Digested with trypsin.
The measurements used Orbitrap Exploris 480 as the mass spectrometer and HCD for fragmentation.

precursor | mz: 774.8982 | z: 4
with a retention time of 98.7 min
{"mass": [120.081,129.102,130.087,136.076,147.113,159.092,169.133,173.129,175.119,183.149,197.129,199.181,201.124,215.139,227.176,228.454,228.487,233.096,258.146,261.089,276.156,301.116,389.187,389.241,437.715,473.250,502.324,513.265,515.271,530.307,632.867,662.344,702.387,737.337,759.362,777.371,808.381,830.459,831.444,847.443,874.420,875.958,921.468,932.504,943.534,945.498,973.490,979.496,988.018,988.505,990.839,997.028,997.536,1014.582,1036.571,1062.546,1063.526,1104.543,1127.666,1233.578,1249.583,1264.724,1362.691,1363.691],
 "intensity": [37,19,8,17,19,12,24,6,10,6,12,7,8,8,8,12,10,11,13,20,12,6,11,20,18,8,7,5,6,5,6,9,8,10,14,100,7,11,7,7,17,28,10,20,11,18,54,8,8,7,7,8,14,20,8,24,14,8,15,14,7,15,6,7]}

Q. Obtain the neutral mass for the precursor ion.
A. Multiplying (m/z − 1.00728) by 4 gives a neutral mass of 3095.564 Da.

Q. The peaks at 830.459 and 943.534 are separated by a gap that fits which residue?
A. The gap comes to 113.075. The residue that fits is leucine or isoleucine (L/I), residue mass 113.084.

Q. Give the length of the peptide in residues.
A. Length: 26 residues.

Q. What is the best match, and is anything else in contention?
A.
  IRNMFDPVMEIGDQWHLAIQEAILEK - firm, 99%

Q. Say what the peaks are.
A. 120.081 (Imm-F), 129.102 (y1-H2O), 130.087 (y1-NH3), 147.113 (y1), 159.092 (Imm-W), 169.133 (internal PV-CO), 197.129 (internal PV), 199.181 (internal IL-CO), 227.176 (internal IL), 233.096 (internal ME-CO), 258.146 (b4^2), 261.089 (internal ME), 276.156 (y2), 301.116 (internal GDQ), 389.187 (b6^2), 389.241 (y3), 437.715 (b7^2), 502.324 (y4), 515.271 (b4), 632.867 (y11^2), 662.344 (b5), 759.362 (b6-H2O), 777.371 (b6), 830.459 (y7), 847.443 (y14^2), 874.420 (b7), 875.958 (y15^2), 932.504 (y16^2), 943.534 (y8), 945.498 (a8), 973.490 (b8), 988.018 (y17-H2O^2), 988.505 (y17-NH3^2), 997.028 (y17^2), 997.536 (y17^2 iso1), 1014.582 (y9), 1062.546 (y18^2), 1104.543 (b9), 1127.666 (y10), 1233.578 (b10), 1264.724 (y11)

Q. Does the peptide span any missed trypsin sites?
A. Missed sites: 1, after R2.

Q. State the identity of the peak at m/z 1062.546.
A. m/z 1062.546 is due to y18^2, that is, the last 18 residues (MEIGDQWHLAIQEAILEK), charge 2+.